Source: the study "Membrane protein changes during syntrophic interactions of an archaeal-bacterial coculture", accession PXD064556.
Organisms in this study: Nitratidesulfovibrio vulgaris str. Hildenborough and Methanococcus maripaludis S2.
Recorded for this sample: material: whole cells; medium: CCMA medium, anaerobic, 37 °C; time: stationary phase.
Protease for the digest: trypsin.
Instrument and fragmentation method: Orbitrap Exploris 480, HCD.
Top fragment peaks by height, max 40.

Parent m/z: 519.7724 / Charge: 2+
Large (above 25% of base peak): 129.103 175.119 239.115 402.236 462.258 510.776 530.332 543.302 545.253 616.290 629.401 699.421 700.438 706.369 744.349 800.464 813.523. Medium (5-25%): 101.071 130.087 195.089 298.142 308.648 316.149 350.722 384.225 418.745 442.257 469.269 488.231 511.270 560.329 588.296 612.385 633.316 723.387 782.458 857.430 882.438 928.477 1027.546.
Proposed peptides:
* DSLYTAGRR - 99%
Mods: none
Theoretical neutral mass: 1037.5254 Da
Error: +4.7 ppm
Share of listed intensity explained: 23%
Bonds covered: 5 of 8
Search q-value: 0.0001
Protein: phosphoenolpyruvate--glycerone phosphotransferase (DVU_0979, Q72DF0)
Neutral mass: 1037.530 Da
Order not fixed by the main ion series: T5-R8
Annotated peaks:
462.258 → y8++
543.302 → y5-NH3
706.369 → y6-NH3
175.119 → y1
298.142 → b3-H2O
560.329 → y5
723.387 → y6
418.745 → y7++
442.257 → y4-NH3
316.149 → b3
Likely also present: RMAEGAQLAVKPSAK, 3+, precursor 519.63. Ions: y4 402.236, b4 488.231, y5 530.332, b5 545.253, b6 616.290, y6 629.401, y7 700.438, b7 744.349, y8 813.523, b8 857.430